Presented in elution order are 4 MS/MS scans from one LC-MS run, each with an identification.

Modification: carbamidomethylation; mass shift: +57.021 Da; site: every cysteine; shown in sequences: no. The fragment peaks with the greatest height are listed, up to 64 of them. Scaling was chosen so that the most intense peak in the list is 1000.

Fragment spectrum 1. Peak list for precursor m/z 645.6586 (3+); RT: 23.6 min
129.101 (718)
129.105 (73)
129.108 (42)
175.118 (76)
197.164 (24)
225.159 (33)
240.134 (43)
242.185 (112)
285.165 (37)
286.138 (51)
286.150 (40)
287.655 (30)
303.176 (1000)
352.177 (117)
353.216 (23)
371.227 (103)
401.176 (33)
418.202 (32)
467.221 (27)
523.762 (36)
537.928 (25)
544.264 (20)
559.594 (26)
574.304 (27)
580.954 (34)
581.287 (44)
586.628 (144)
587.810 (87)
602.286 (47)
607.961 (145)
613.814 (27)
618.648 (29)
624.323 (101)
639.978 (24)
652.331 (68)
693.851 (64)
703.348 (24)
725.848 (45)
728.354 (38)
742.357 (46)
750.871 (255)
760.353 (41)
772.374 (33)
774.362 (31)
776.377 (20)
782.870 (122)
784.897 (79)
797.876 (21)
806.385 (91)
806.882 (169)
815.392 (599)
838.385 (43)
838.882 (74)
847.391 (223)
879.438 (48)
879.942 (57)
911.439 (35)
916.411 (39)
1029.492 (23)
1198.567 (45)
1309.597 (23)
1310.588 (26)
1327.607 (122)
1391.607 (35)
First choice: LKENM[+15.9949]EKLTEERDQR [almost certain, 99%]
Elemental formula: C78H135N25O30S
Organism: Homo sapiens
Neutral mass: 1933.954 Da
Assignments: 303.176 y2, 815.392 y13-CH4SO++, 750.871 b12-NH3++, 847.391 y13++, 607.961 y14+++, 782.870 y12++, 352.177 y5++, 242.185 b2, 371.227 b3, 624.323 parent-CH4SO+++, 587.810 y9++, 175.118 y1, 838.882 y13-NH3++, 652.331 y10++, 693.851 y11-CH4SO++, 879.942 y14-CH4SO++ 13C, 879.438 y14-CH4SO++, 725.848 y11++, 838.385 y13-H2O++, 286.150 y2-NH3, 916.411 y7-NH3, 285.165 y2-H2O, 523.762 y8++, 911.439 y14++, 225.159 b2-NH3, 401.176 y3-NH3, 418.202 y3, 774.362 y12-NH3++, 287.655 y4++, 467.221 y7++, 574.304 y4, 639.978 parent-NH3+++, 703.348 y5, 353.216 b3-H2O, 1029.492 y8-NH3

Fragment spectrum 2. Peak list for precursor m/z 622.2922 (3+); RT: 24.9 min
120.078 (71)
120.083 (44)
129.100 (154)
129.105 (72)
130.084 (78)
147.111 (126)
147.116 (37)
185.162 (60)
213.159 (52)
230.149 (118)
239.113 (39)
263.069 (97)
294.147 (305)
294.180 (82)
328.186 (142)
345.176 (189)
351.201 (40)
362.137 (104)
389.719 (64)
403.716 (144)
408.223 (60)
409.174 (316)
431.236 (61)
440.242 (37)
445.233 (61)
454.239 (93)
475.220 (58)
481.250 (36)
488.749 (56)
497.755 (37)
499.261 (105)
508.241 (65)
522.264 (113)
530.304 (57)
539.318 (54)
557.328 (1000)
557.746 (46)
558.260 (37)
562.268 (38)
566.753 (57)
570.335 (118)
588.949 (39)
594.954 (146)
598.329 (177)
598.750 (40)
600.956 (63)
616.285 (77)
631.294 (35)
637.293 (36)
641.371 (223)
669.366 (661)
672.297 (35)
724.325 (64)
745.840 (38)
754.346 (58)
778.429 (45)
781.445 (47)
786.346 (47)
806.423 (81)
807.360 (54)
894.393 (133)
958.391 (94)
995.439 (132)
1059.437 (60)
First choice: RAPSSVAHTSM[+15.9949]SDNGGFK [almost certain, 99%]
Elemental formula: C76H121N25O28S
Organism: Homo sapiens
Neutral mass: 1863.855 Da
Assignments: 669.366 b7, 641.371 a7, 345.176 int SSVA, 598.329 b6, 403.716 b8++, 894.393 y9-CH4SO, 995.439 y10-CH4SO, 147.111 y1, 570.335 a6, 522.264 y5, 499.261 b5, 958.391 y9, 454.239 b9++, 294.180 y2, 806.423 b8, 130.084 y1-NH3, 616.285 parent-H2O+++, 724.325 y7, 600.956 parent-CH4SO+++, 445.233 b9-H2O++, 408.223 y4, 1059.437 y10, 566.753 y11-CH4SO++, 488.749 b10-H2O++, 807.360 y8-CH4SO, 786.346 b16++, 778.429 a8, 598.750 y11++, 351.201 y3, 562.268 b11-H2O++, 497.755 b10++, 637.293 y6, 481.250 b5-H2O, 672.297 b13++

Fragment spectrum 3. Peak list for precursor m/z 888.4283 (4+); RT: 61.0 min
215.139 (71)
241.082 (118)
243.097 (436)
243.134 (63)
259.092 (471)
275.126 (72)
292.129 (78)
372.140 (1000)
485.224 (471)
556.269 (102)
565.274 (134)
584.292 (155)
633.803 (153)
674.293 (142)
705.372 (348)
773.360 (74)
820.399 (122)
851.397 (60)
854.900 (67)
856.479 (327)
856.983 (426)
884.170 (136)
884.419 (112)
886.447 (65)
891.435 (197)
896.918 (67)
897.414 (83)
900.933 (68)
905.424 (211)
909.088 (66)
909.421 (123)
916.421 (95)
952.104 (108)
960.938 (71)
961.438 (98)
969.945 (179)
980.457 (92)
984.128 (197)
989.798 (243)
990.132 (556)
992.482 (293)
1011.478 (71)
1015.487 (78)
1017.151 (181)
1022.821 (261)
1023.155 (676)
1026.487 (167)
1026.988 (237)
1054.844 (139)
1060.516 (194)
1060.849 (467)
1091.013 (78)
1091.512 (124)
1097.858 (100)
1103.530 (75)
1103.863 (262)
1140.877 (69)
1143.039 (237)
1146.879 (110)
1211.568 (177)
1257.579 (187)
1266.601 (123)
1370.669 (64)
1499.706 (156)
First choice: [+42.0106]-AEELVLERCDLELETNGRDHHTADLCREK [almost certain, 99%]
Elemental formula: C145H236N46O54S2
Organism: Homo sapiens
Neutral mass: 3549.684 Da
Assignments: 372.140 b3, 1023.155 y25+++ 13C, 990.132 y24+++ 13C, 259.092 int EE, 485.224 b4, 1060.849 y26+++ 13C, 243.097 b2, 705.372 y5, 992.482 y8, 1103.863 y27+++ 13C, 1022.821 y25+++, 989.798 y24+++, 1026.988 y17++ 13C, 1143.039 b19++, 905.424 y15++, 891.435 y7, 1060.516 y26+++, 1257.579 b10, 969.945 y16++, 1211.568 b20++, 1026.487 y17++, 1499.706 b12, 584.292 b5, 633.803 y10++, 884.170 parent-NH3++++, 565.274 y9++, 1091.512 y18++ 13C, 1266.601 y10, 909.421 y22+++ 13C, 820.399 y6, 241.082 int EE-H2O, 884.419 parent-NH3++++ 13C, 952.104 y23+++, 556.269 y9-H2O++, 961.438 y16-NH3++, 897.414 y15-NH3++ 13C, 1091.013 y18++, 1103.530 y27+++, 275.126 int HH, 215.139 int EL-CO, 960.938 y16-H2O++, 854.900 y14++, 896.918 y15-NH3++, 909.088 y22+++, 1370.669 b11, 243.134 int EL

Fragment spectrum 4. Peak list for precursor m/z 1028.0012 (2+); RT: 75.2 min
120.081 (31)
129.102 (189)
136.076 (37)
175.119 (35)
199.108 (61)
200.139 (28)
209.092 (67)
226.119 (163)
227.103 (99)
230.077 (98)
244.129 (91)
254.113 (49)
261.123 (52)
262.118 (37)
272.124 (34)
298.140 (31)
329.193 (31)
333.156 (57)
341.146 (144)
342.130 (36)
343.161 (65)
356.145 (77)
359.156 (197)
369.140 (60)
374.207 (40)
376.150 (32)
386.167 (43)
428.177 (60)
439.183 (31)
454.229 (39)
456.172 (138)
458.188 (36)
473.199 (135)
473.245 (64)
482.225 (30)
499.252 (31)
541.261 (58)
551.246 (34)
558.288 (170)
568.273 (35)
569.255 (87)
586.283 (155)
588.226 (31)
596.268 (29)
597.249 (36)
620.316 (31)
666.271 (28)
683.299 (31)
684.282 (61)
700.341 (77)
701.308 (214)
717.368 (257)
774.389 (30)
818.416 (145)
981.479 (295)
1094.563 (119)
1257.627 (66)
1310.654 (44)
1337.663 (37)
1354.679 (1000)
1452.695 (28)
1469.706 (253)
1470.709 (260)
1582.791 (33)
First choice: N[+0.9840]KDNIDPYIYTPFGSGPR [almost certain, 99%]
Elemental formula: C93H135N23O30
Neutral mass: 2053.988 Da
Assignments: 1354.679 y12, 981.479 y9, 1470.709 y13 13C, 717.368 y7, 1469.706 y13, 701.308 b6, 359.156 b3, 558.288 a5, 226.119 b2-H2O, 586.283 b5, 818.416 y8, 341.146 b3-H2O, 456.172 b4-NH3, 473.199 b4, 1094.563 y10, 227.103 b2-NH3, 230.077 int DN, 244.129 b2, 569.255 b5-NH3, 700.341 y7-NH3, 1257.627 y11, 343.161 int DNI, 473.245 y5, 199.108 int TP, 684.282 b6-NH3, 261.123 int PY, 374.207 int PYI, 1337.663 y12-NH3, 136.076 immonium Y, 342.130 b3-NH3, 458.188 int DNID, 568.273 b5-H2O, 175.119 y1, 1582.791 y14, 376.150 int DPY, 329.193 y3, 683.299 b6-H2O, 620.316 y6, 120.081 immonium F

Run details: The origin of the sample is Homo sapiens. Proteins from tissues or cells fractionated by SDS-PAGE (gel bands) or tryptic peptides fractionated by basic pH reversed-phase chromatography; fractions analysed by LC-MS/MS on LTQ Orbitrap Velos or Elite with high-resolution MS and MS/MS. Recorded for this sample: clinical group: histologically normal; time: fetal; material: liver; extract: basic reversed-phase peptide fractionation; method: basic reversed-phase fractionation, LTQ Orbitrap Elite; fraction: 33. The peptides come from proteins digested with trypsin. These are HCD spectra.